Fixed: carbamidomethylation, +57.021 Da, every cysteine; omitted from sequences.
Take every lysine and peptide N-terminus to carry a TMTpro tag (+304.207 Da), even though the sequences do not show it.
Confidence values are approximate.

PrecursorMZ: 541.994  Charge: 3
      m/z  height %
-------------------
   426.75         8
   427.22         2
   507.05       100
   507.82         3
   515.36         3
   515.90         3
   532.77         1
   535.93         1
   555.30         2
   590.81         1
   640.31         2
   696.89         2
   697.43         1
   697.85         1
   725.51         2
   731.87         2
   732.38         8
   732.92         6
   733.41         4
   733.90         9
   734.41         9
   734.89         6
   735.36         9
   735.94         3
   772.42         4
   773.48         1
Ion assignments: y5 (515.36) | y7 +QE (772.42) | b2++ +KD (426.75) | b6++ (640.31) | y7 M+1 (773.48)
Top candidate: KDQEAVIGR
P(correct): 90%
Lower-ranked matches: nothing close
Elemental formula: C58[13C]14H124N16[15N]4O21 | Matched intensity: 9% | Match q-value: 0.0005 | Protein: Deferrochelatase (KY5_3984, A0A291QBJ7) | Location: 279-287 | Protein's organism: Streptomyces formicae | Neutral mass: 1622.960 Da | Residues the ladder does not order: K1-D2, Q3-E4, A5-V6, I7-R9

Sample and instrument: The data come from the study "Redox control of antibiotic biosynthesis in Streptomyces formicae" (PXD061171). This one is from Streptomyces formicae. Sample details: material: whole-cell biomass; medium: SFM agar; time: 5 days growth. The enzyme used for digestion was trypsin. The peptide ions were fragmented by CID; the mass spectrometer was Orbitrap Eclipse. Expect fragment mass errors of up to 0.5 m/z.